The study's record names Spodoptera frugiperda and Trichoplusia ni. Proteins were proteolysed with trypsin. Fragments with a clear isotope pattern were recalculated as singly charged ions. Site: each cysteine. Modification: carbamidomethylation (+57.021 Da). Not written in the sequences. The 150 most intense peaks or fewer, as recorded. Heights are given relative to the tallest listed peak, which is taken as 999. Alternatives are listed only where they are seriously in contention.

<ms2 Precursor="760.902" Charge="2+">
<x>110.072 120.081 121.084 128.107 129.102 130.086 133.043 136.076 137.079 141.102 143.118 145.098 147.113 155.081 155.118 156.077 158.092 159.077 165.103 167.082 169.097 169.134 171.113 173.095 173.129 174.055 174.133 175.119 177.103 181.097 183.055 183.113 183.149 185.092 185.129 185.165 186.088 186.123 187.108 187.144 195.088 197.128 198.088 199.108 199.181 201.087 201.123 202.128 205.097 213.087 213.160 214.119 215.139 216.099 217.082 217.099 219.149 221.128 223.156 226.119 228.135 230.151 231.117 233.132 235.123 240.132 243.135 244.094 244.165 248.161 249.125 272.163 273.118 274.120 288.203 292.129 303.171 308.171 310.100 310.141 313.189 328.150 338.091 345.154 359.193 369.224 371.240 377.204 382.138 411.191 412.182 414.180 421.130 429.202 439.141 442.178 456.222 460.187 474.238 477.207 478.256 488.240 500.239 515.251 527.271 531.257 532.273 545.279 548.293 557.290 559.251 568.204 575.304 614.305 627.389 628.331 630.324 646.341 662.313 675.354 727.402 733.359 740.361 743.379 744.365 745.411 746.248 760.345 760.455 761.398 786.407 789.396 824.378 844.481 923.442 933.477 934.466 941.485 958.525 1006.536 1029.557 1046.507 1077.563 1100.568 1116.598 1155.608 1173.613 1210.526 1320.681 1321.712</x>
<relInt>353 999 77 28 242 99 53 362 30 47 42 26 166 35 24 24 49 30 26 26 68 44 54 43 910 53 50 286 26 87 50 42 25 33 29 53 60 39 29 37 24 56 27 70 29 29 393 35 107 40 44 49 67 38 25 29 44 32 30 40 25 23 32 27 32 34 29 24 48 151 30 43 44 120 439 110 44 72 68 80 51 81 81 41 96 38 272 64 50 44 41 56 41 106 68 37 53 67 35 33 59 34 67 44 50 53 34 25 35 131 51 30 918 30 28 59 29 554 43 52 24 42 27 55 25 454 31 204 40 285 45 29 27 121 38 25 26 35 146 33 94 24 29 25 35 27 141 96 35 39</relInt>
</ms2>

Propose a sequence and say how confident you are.
SIFGSANVVAPTETK
Certainty: confident

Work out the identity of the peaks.
120.081 (immonium F), 121.084 (immonium F M+1), 129.102 (y1-18), 130.086 (y1-17), 141.102 (internal AP-28), 143.118 (internal VA-28), 147.113 (y1), 158.092 (internal AN-28), 159.077 (internal SA), 169.097 (internal AP), 171.113 (internal VA), 173.129 (a2), 174.133 (a2 M+1), 177.103 (internal FG-28), 181.097 (internal PT-18), 183.113 (b2-18), 186.088 (internal AN), 186.123 (internal NV-28), 198.088 (internal GSA-18), 199.108 (internal PT), 201.123 (b2), 202.128 (b2 M+1), 205.097 (internal FG), 214.119 (internal NV), 216.099 (internal GSA), 230.151 (y2-18), 248.161 (y2), 273.118 (internal SAN), 274.120 (internal FGS-18), 292.129 (internal FGS), 310.141 (internal PTE-18), 313.189 (internal NVV), 328.150 (internal PTE), 359.193 (y3-18), 377.204 (y3), 429.202 (internal PTET), 474.238 (b5-18), 478.256 (y4), 557.290 (y5-18), 575.304 (y5), 628.331 (y6-18), 646.341 (y6), 727.402 (y7-18), 745.411 (y7), 844.481 (y8), 958.525 (y9), 1029.557 (y10), 1116.598 (y11), 1155.608 (y12-18), 1173.613 (y12), 1320.681 (y13)

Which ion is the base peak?
m/z: 120.081 | Ion: immonium F | Description: the immonium ion of phenylalanine

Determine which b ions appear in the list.
b2.